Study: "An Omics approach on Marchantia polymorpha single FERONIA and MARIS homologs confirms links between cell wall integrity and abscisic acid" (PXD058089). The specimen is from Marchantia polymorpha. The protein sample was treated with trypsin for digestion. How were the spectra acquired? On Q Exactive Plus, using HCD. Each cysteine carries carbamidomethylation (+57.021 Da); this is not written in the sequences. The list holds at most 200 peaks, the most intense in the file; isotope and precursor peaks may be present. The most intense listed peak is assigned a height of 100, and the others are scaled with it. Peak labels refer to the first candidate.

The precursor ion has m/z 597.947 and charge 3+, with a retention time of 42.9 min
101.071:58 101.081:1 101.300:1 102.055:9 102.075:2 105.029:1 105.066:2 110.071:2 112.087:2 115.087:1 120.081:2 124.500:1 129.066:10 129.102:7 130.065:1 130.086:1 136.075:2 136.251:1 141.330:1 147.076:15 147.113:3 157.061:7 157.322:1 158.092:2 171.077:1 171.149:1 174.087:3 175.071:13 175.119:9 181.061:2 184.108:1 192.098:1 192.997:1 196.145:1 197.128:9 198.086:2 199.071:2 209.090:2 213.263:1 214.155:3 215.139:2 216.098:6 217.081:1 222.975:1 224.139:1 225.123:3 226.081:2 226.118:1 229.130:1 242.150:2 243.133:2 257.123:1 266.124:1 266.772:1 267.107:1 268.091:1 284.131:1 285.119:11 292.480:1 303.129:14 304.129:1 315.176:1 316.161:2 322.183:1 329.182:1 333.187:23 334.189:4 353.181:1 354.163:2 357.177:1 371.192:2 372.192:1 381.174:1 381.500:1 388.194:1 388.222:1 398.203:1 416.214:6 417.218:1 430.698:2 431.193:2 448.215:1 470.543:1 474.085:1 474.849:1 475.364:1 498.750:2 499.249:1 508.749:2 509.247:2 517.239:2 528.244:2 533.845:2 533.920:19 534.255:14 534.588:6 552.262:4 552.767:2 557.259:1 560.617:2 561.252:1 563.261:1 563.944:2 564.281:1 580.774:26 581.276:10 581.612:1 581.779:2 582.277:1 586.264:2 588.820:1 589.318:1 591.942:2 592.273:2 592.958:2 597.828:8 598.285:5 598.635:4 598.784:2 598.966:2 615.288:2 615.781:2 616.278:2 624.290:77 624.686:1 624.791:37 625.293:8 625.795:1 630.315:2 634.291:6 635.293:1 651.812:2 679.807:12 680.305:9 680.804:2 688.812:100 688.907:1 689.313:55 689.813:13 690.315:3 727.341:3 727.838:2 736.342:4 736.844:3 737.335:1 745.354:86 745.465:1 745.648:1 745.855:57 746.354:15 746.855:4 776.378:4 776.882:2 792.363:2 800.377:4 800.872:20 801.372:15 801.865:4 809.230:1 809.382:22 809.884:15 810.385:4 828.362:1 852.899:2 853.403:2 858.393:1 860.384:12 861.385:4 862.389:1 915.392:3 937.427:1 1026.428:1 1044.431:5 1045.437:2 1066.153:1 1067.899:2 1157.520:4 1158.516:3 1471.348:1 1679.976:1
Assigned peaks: 175.119: y1, 333.187: y3, 448.215: y4, 634.291: y5, 860.384: y7, 430.698: y7^2, 508.749: y8^2, 552.262: y9^2, 580.774: y10^2, 624.290: y11^2, 688.812: y12^2, 745.354: y13^2, 809.382: y14^2, 852.899: y15^2, 175.071: b2, 303.129: b3, 416.214: b4, 158.092: y1-NH3, 229.130: y2-NH3, 315.176: y3-H2O, 316.161: y3-NH3, 216.098: y4-NH3^2, 615.288: y11-H2O^2, 615.781: y11-NH3^2, 679.807: y12-H2O^2, 736.342: y13-H2O^2, 800.377: y14-H2O^2, 800.872: y14-NH3^2, 157.061: b2-H2O, 285.119: b3-H2O, 398.203: b4-H2O, 147.076: a2, 591.942: prec-H2O^3, 199.071: int ES-H2O, 214.155: int QL-CO, 215.139: int LE-CO, 217.081: int ES, 225.123: int LE-H2O, 242.150: int QL, 243.133: int LE, 329.182: int SQL, 353.181: int QLE-H2O, 371.192: int QLE, 388.194: int SGSR, 101.071: immonium Q, 102.055: immonium E, 112.087: immonium R-NH3, 304.129: b3 M+1, 334.189: y3 M+1, 417.218: b4 M+1, 509.247: y8^2 M+1, 552.767: y9^2 M+1, 581.276: y10^2 M+1, 581.779: y10^2 M+2, 582.277: y10^2 M+3, 592.273: prec-H2O^3 M+1, 616.278: y11-NH3^2 M+1, 624.791: y11^2 M+1, 625.293: y11^2 M+2, 625.795: y11^2 M+3, 635.293: y5 M+1, 680.305: y12-H2O^2 M+1, 680.804: y12-H2O^2 M+2, 689.313: y12^2 M+1, 689.813: y12^2 M+2, 690.315: y12^2 M+3, 736.844: y13-H2O^2 M+1, 745.855: y13^2 M+1, 746.354: y13^2 M+2, 746.855: y13^2 M+3, 801.372: y14-NH3^2 M+1, 809.884: y14^2 M+1, 810.385: y14^2 M+2, 853.403: y15^2 M+1, 861.385: y7 M+1, 862.389: y7 M+2
Ranking:
- SSQLESGSRPEWDSAR (99%)
Mods: none | Molecular formula: C73H114N24O29 | Theoretical neutral mass: 1790.8184 Da | Explained intensity: 80%